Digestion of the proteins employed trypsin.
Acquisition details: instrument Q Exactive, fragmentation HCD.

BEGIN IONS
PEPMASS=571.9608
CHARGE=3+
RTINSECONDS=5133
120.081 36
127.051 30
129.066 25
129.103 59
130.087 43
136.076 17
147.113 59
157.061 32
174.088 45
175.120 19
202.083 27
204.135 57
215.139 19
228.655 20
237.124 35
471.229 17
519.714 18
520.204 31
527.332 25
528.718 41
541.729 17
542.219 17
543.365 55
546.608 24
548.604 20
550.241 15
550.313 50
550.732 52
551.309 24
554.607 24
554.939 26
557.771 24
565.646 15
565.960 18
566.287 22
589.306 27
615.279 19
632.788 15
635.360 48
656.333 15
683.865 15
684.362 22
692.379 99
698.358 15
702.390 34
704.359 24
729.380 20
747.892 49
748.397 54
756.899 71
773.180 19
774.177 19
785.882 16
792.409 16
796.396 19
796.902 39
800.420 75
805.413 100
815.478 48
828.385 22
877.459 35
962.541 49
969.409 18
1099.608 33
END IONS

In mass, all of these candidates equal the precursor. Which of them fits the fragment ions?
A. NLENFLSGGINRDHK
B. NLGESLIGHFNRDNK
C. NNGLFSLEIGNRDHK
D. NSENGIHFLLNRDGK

Option D: NSENGIHFLLNRDGK.

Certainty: 0.99
Labelled peaks:
  692.379 y12 2+
  800.420 y14 2+
  756.899 y13 2+
  129.103 y1-H2O
  147.113 y1
  204.135 y2
  748.397 y13-NH3 2+
  550.313 y9 2+
  747.892 y13-H2O 2+
  962.541 y8
  635.360 y11 2+
  815.478 y7
  174.088 a2
  130.087 y1-NH3
  120.081 Imm-F
  702.390 y6
  1099.608 y9
  202.083 b2
  589.306 y5
  684.362 y12-NH3 2+ 13C
  566.287 precursor-NH3 3+
  615.279 b6
  565.960 precursor-H2O 3+
  683.865 y12-NH3 2+
  698.358 b12 2+